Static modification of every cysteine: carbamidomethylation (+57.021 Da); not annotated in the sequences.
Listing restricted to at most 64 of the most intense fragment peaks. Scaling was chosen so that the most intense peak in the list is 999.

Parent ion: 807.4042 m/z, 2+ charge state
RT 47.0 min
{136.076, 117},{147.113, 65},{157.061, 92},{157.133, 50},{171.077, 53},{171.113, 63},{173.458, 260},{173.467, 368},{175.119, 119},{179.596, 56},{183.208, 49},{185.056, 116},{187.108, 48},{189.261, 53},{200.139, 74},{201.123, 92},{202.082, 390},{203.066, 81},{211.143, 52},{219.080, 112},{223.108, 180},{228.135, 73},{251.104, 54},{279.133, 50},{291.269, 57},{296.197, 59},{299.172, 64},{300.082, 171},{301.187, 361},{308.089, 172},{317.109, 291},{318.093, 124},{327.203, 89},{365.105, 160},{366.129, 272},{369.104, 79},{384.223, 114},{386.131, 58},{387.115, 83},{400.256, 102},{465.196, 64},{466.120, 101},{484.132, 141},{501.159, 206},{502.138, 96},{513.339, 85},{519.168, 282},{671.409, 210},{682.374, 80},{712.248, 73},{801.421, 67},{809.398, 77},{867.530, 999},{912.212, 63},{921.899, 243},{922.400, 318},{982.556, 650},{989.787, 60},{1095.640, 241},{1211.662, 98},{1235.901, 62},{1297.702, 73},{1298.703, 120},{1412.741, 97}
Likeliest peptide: SNDSDIDPVGTLVGPK
Posterior probability: 99%
Modifications: none
Theoretical neutral mass: 1612.7944 Da
Precursor error: -0.4 ppm
Intensity explained: 50%
Bond coverage: 10 of 15
Identified fragments:
| m/z | ion |
|---|---|
| 147.113 | y1 |
| 185.056 | b2-NH3 |
| 202.082 | b2 |
| 203.066 | internal-DS |
| 300.082 | b3-NH3 |
| 301.187 | y3 |
| 317.109 | b3 |
| 318.093 | internal-DSD |
| 386.131 | b4-H2O |
| 387.115 | b4-NH3 |
| 400.256 | y4 |
| 501.159 | b5-H2O |
| 502.138 | b5-NH3 |
| 513.339 | y5 |
| 519.168 | b5 |
| 671.409 | y7 |
| 867.530 | y9 |
| 982.556 | y10 |
| 1095.640 | y11 |
| 1297.702 | y13 |

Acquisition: The enzyme used for digestion was trypsin. Instrument: Orbitrap Fusion (fragmentation by HCD).